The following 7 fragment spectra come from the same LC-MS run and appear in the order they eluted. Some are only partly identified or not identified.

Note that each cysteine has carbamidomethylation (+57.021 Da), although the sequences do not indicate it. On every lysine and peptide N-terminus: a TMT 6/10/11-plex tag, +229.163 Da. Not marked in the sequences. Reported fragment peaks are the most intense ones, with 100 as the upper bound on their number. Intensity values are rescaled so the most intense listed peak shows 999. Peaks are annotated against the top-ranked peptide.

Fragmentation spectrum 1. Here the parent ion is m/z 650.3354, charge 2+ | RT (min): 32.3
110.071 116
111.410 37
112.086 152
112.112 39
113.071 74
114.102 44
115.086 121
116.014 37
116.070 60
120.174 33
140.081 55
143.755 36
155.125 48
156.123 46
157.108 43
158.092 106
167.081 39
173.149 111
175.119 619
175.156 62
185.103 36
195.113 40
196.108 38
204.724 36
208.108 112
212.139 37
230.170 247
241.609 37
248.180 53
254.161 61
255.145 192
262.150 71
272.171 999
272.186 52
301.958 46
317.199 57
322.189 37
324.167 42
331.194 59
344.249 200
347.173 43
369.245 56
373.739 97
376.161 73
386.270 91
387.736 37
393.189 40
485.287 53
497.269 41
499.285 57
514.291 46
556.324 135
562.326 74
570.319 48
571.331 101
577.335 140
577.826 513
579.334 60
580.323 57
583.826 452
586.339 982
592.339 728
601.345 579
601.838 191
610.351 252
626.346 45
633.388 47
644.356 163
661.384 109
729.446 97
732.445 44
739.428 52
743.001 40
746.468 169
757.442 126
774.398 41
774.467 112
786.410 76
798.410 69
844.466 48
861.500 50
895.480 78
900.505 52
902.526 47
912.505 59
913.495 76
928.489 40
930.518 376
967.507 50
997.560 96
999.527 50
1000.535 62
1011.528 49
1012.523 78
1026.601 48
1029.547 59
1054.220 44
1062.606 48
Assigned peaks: y1 175.119; y2 272.171; b1 386.270; b4 661.384; b4(2+) 331.194; b5 774.467; b5(2+) 387.736; b6 861.500; y1-H2O 157.108; y1-NH3 158.092; y2-H2O 254.161; y2-NH3 255.145; b4-NH3 644.356; b4-H2O(2+) 322.189; b5-NH3 757.442; b6-NH3 844.466; b7-H3PO4 930.518; b8-H3PO4(2+) 514.291; a4 633.388; a5 746.468; precursor-H3PO4(2+) 601.345; imm R-NH3 112.086; cleaved tag 230.170
Peptide matches:
  RSTSLSS[Phospho]PR (0.99)
PTMs: phosphorylation on S7 | Bonds covered: 6 of 8 | Protein match: E3 ubiquitin-protein ligase Topors (TOPORS, Q9NS56) | Organism: Homo sapiens

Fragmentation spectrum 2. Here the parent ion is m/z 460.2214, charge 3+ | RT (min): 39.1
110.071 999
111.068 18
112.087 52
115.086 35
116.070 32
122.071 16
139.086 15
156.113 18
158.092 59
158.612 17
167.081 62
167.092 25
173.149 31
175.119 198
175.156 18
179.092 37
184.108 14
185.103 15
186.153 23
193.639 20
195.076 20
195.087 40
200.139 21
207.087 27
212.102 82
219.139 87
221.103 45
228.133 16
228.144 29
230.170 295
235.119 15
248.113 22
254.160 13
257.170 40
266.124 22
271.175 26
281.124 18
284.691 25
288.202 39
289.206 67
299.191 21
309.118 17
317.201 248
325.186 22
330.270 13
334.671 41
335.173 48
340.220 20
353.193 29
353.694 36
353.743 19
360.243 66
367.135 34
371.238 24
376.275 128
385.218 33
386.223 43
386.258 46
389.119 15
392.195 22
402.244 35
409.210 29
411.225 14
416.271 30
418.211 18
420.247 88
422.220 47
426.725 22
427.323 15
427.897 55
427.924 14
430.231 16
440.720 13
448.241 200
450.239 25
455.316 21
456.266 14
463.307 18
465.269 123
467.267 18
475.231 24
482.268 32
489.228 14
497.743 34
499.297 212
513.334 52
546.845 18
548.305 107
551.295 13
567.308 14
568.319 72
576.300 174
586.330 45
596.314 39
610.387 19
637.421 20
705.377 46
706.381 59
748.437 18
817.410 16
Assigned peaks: y1 175.119; y2 288.202; y3 402.244; y4 499.297; b1 317.201; b2 448.241; b3 576.300; y1-NH3 158.092; y2-NH3 271.175; y3-NH3 385.218; y4-NH3 482.268; y5-H3PO4 568.319; y6-H3PO4 705.377; y6-H3PO4(2+) 353.193; b2-H2O 430.231; a1 289.206; a2 420.247; a3 548.305; internal PN-CO 184.108; internal NL-CO 200.139; internal PN 212.102; internal NL 228.133; internal QH 266.124; internal PNL 325.186; imm H 110.071; imm R-NH3 112.087; cleaved tag 230.170
Peptide matches:
  SMQHS[Phospho]PNLR (0.99)
PTMs: phosphorylation on S5 | Bonds covered: 7 of 8 | Protein match: Nebulette (NEBL, O76041) | Organism: Homo sapiens

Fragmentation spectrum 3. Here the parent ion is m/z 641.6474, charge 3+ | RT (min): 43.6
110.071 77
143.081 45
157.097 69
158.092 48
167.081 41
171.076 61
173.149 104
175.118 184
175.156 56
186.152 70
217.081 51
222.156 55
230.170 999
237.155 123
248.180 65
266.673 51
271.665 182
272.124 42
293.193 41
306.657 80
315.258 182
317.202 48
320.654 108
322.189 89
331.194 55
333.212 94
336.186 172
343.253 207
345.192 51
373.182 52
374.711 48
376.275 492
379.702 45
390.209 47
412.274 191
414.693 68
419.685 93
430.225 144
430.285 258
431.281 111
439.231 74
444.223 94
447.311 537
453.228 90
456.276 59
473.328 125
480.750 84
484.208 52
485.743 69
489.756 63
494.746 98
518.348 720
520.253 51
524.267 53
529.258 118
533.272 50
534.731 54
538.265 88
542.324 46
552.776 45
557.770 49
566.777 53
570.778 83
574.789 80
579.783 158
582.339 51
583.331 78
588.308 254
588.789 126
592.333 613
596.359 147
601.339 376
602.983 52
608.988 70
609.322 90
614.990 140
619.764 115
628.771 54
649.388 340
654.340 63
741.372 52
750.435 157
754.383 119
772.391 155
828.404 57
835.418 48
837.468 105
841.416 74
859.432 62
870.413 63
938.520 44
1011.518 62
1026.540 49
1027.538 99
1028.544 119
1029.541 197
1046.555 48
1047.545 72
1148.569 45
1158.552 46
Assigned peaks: y1 376.275; y2 447.311; y3 518.348; y4 649.388; y5 750.435; y6 837.468; y7 938.520; b1 317.202; b2(2+) 237.155; b3(2+) 320.654; y2-NH3 430.285; b2-NH3 456.276; b3-H3PO4 542.324; b3-H3PO4(2+) 271.665; b4-H3PO4(2+) 336.186; b5-H3PO4(2+) 379.702; b5-H2O(2+) 419.685; b6-H3PO4(2+) 444.223; b6-H2O(2+) 484.208; b7-H3PO4(2+) 494.746; b7-H2O(2+) 534.731; b8-H3PO4(2+) 538.265; b9-H3PO4(2+) 588.789; b9-H2O(2+) 628.771; precursor-H3PO4(3+) 608.988; cleaved tag 230.170; precursor-H3PO4(3+) iso1 609.322
Peptide matches:
  SRS[Phospho]ESETSTMAAK (0.99)
PTMs: phosphorylation on S3 | Bonds covered: 10 of 12 | Protein match: Protein ARK2N (ARK2N, Q96B23) | Organism: Homo sapiens

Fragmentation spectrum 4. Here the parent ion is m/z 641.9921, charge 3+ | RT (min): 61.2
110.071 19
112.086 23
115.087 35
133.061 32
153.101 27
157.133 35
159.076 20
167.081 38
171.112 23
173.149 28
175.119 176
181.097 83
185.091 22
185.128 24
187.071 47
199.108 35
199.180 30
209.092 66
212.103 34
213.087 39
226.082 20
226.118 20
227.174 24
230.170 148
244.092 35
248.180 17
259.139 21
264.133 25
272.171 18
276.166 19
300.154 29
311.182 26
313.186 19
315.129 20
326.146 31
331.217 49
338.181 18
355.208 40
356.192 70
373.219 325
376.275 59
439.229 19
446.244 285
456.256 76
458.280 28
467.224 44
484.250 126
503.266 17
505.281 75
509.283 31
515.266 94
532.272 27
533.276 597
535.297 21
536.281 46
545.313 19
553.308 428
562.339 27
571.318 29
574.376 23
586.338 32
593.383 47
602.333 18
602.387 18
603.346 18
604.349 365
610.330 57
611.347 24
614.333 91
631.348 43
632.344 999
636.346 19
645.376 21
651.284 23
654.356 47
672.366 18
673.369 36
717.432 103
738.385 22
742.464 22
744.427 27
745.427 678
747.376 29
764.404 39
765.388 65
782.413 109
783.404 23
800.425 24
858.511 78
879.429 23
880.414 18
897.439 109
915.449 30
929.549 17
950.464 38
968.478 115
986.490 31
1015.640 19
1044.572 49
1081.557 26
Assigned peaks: y1 175.119; y2 276.166; y3 373.219; y5 651.284; y5(2+) 326.146; b1 331.217; b2 446.244; b3 533.276; b4 632.344; b5 745.427; b6 858.511; b7 929.549; b8 1044.572; y2-NH3 259.139; y3-H2O 355.208; y3-NH3 356.192; y4-H3PO4 456.256; y5-H3PO4 553.308; y6-H3PO4 654.356; y7-H3PO4 782.413; y8-H3PO4 897.439; y9-H3PO4 968.478; y10-H3PO4 1081.557; b3-H2O 515.266; b4-H2O 614.333; a3 505.281; a4 604.349; a5 717.432; internal IA-CO 157.133; internal AD-CO 159.076; internal TP-CO 171.112; internal TP-H2O 181.097; internal IA 185.128; internal AD 187.071; internal TP 199.108; internal II-CO 199.180; internal II 227.174; internal DQ 244.092; internal IAD 300.154; internal ADQ 315.129; imm R-NH3 112.086; cleaved tag 230.170
Peptide matches:
  TDSVIIADQTPT[Phospho]PTR (0.99)
PTMs: phosphorylation on T12 | Bonds covered: 12 of 14 | Protein match: Cyclic AMP-dependent transcription factor ATF-7 (ATF7, P17544) | Organism: Homo sapiens

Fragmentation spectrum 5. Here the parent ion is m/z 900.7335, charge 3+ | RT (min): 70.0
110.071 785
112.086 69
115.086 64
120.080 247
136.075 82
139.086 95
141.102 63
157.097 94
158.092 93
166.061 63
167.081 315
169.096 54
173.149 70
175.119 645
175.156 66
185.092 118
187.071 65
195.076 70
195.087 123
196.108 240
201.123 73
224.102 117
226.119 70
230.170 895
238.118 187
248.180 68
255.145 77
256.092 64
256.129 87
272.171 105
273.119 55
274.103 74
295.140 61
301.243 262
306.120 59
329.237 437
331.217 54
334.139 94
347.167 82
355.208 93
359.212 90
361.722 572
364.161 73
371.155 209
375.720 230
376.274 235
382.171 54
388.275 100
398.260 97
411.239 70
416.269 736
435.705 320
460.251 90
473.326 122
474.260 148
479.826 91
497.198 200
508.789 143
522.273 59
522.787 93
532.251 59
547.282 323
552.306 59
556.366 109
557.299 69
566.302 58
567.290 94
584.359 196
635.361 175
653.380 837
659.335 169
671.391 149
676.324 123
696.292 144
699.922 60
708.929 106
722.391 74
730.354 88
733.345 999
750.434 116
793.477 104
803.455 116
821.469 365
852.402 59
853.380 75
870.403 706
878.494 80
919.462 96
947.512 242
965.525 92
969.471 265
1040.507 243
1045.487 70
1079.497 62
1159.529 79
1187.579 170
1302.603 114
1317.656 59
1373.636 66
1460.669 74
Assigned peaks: y1 175.119; y3 347.167; y4 460.251; y5 547.282; y6 676.324; y7 733.345; y8 870.403; y8(2+) 435.705; y9 969.471; y10 1040.507; y11 1187.579; y12 1302.603; y13 1373.636; y14 1460.669; b1 329.237; b2 416.269; b4 584.359; y1-NH3 158.092; y2-NH3 273.119; y8-NH3 853.380; b2-H2O 398.260; b5-H3PO4 653.380; b6-H3PO4 750.434; b7-H3PO4 821.469; b8-H3PO4 878.494; b9-H3PO4 1045.487; a1 301.243; a2 388.275; a4 556.366; internal PA-CO 141.102; internal SP-CO 157.097; internal SP-H2O 167.081; internal PA 169.096; internal SP 185.092; internal AD 187.071; internal HG 195.087; internal SL 201.123; internal PAG 226.119; internal SPA-H2O 238.118; internal SAD-H2O 256.092; internal SPA 256.129; internal SAD 274.103; internal ADF 334.139; internal PSAD 371.155; imm H 110.071; imm R-NH3 112.086; imm F 120.080; cleaved tag 230.170
Peptide matches:
  VSPAS[Phospho]PAGS[Phospho]PSADFAVHGESLGDR (0.70)
  VSPAS[Phospho]PAGSPS[Phospho]ADFAVHGESLGDR (0.30)
Protein match: Endosome-associated-trafficking regulator 1 (ENTR1, Q96C92) | Organism: Homo sapiens

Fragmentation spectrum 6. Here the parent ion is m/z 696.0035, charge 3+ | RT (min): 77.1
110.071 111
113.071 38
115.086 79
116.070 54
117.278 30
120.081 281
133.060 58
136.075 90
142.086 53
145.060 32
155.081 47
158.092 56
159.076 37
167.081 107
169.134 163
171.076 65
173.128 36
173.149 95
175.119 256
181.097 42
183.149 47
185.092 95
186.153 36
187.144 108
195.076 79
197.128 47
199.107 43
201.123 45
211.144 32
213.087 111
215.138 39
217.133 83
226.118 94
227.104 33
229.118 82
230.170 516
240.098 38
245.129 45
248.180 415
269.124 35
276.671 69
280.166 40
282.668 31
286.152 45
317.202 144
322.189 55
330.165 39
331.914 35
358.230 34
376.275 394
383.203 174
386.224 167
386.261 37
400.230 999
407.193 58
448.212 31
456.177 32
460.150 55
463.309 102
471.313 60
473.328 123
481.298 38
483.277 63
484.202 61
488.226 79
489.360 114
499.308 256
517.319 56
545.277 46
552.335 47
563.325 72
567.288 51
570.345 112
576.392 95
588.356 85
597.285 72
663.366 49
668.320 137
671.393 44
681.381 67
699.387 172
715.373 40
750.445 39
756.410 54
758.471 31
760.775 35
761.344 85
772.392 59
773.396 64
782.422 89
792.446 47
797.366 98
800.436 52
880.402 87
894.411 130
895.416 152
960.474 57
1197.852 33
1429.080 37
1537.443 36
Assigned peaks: y1 175.119; y3 400.230; y6 715.373; y7 772.392; y9 960.474; b1 317.202; b2 484.202; b3 597.285; b4 668.320; b5 797.366; y1-NH3 158.092; y2-NH3 286.152; y3-NH3 383.203; b2-H3PO4 386.224; b3-H3PO4 499.308; b4-H3PO4 570.345; b5-H3PO4 699.387; b6-H3PO4 800.436; b6-H2O 880.402; internal TLD 330.165; cleaved tag 230.170
Peptide matches:
  SS[Phospho]LAETLDSTGSLDPQR (0.98)
PTMs: phosphorylation on S2 | Bonds covered: 10 of 16 | Protein match: Solute carrier family 23 member 2 (SLC23A2, Q9UGH3) | Organism: Homo sapiens

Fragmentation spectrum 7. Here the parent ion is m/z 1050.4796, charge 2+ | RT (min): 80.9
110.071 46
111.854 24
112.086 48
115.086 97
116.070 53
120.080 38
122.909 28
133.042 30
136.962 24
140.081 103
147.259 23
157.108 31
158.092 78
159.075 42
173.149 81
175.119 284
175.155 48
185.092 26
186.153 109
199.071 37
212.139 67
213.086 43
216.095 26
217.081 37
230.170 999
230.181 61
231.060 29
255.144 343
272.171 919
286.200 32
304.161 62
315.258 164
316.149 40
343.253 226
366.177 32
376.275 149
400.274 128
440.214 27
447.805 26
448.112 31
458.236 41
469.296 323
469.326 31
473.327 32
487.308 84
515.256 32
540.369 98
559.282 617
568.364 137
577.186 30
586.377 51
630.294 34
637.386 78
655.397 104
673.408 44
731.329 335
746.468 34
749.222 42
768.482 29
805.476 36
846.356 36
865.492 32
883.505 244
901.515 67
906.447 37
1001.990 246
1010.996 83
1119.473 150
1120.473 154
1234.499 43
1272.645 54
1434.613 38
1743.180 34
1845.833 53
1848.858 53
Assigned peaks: y1 175.119; y2 272.171; y4 458.236; y5 559.282; y7 731.329; y8 846.356; y10 1119.473; y11 1234.499; b1 343.253; b2 400.274; b3 487.308; b4 586.377; y1-H2O 157.108; y1-NH3 158.092; y2-NH3 255.144; b3-H2O 469.296; b4-H2O 568.364; b5-H3PO4 655.397; b6-H3PO4 768.482; b7-H3PO4 883.505; a1 315.258; internal TG 159.075; internal DT-H2O 199.071; internal DT 217.081; internal CDGD 448.112; imm R-NH3 112.086; imm C(cam) 133.042; cleaved tag 230.170; y10 iso1 1120.473
Peptide matches:
  LGSVS[Phospho]LDLCDGDTGEPR (0.70)
  LGS[Phospho]VSLDLCDGDTGEPR (0.25)
Protein match: eEF1A lysine and N-terminal methyltransferase (METTL13, Q8N6R0) | Organism: Homo sapiens

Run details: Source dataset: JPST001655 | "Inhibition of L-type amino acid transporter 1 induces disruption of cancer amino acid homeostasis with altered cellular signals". The origin of the sample is Homo sapiens. Conditions of this sample: material: biliary tract cancer cells; strain: KKU-100; time: 15 min; extract: Fe(III)-IMAC phosphopeptide enrichment. Digestion of the proteins employed trypsin. Note that the instrument was Q Exactive.